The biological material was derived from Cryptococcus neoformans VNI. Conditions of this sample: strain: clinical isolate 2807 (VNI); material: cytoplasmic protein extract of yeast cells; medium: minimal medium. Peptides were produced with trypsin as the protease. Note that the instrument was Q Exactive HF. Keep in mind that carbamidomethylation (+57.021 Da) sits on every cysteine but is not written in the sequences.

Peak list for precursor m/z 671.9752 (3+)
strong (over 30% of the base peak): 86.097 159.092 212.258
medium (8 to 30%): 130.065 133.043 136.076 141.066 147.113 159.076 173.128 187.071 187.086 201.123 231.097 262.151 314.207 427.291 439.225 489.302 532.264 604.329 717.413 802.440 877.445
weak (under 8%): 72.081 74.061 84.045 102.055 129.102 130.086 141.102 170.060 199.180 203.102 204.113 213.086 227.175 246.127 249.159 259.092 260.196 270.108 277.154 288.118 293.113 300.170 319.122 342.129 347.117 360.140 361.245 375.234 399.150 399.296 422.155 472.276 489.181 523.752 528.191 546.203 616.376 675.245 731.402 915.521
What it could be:
1. GETEEEYLWCIDQTLK	0.99
Mods: only the fixed ones
Monoisotopic mass: 2012.9037 Da
Matched intensity: 70%
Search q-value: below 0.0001
Source protein: Adenosylhomocysteinase (CNAG_00886, J9VRJ9)
Residues whose order the peaks leave open: G1-E2, Y7-L8
Peaks accounted for: 74.061 y1^2+, 84.045 immonium E-H2O, 86.097 immonium L/I, 102.055 immonium E, 129.102 y1-H2O, 130.086 y1-NH3, 133.043 immonium C(cam), 136.076 immonium Y, 147.113 y1, 159.076 a2, 159.092 immonium W, 187.071 b2, 203.102 int. ET-CO, 213.086 int. ET-H2O, 231.097 int. ET, 249.159 int. YL-CO, 259.092 int. EE, 260.196 y2, 270.108 b3-H2O, 277.154 int. YL, 288.118 b3, 293.113 int. EY, 300.170 int. LW, 319.122 int. WC-CO, 342.129 int. ETE-H2O, 347.117 int. WC, 360.140 int. ETE, 361.245 y3, 399.150 b4-H2O, 422.155 int. EEY, 439.225 y7^2+, 472.276 y4-NH3, 489.181 int. ETEE, 489.302 y4, 523.752 y8-NH3^2+, 528.191 b5-H2O, 532.264 y8^2+, 546.203 b5, 604.329 y5, 675.245 b6, 717.413 y6, 877.445 y7